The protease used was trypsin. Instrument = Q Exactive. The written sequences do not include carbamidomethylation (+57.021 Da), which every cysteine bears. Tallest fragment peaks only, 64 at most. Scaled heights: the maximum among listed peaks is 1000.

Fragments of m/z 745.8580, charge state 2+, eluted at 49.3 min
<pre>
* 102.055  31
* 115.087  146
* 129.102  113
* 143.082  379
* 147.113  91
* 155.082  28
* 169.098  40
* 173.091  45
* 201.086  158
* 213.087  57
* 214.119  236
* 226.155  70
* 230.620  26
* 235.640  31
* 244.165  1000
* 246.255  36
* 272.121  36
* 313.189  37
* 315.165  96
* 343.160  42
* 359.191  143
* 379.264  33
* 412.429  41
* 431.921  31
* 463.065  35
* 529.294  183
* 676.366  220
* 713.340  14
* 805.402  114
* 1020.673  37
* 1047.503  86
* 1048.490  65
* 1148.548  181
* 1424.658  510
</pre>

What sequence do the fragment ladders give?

Precursor m/z 745.8580 at 2+ works out to 1489.701 Da neutral mass.

y ladder (C-terminus first), start = water + proton (19.018):
y1 147.113: +128.095 = K
y2 244.165: +97.052 = P
y3 359.191: +115.026 = D
y5 529.294: +170.103 = possibly A + V, or G + L/I (order not shown)
y6 676.366: +147.072 = F
y7 805.402: +129.036 = E
y9 1047.503: +242.101 = possibly N + Q (order not shown)
y10 1148.548: +101.045 = T
From the last y ion to the whole peptide (MH+): 342.16 = possibly R + W (order not shown)

The b series is read from the N-terminus and starts from a proton (1.007):
b2 143.082: +142.075 = tentatively A + A
b3 214.119: +71.037 = A
b4 343.160: +129.041 = E

Sequence with mass gaps: {142.075}AET{242.101}EF{170.103}DPK.

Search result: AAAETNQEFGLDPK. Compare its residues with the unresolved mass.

AA accounts for the 142.075 gap (calc. 142.074).
NQ accounts for the 242.101 gap (calc. 242.102).
GL accounts for the 170.103 gap (calc. 170.106).
Total: 1489.705 Da calculated, 1489.701 Da from the precursor.

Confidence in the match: 99%
Assigned peaks:
* 102.06 = E immonium
* 115.09 = a2
* 129.10 = y1-H2O
* 143.08 = b2
* 147.11 = y1
* 173.09 = AE-CO internal
* 201.09 = AE internal
* 213.09 = DP internal
* 214.12 = b3
* 226.16 = y2-H2O
* 244.17 = y2
* 272.12 = AAE internal
* 315.17 = a4
* 343.16 = b4
* 359.19 = y3
* 529.29 = y5
* 676.37 = y6
* 805.40 = y7
* 1047.50 = y9
* 1148.55 = y10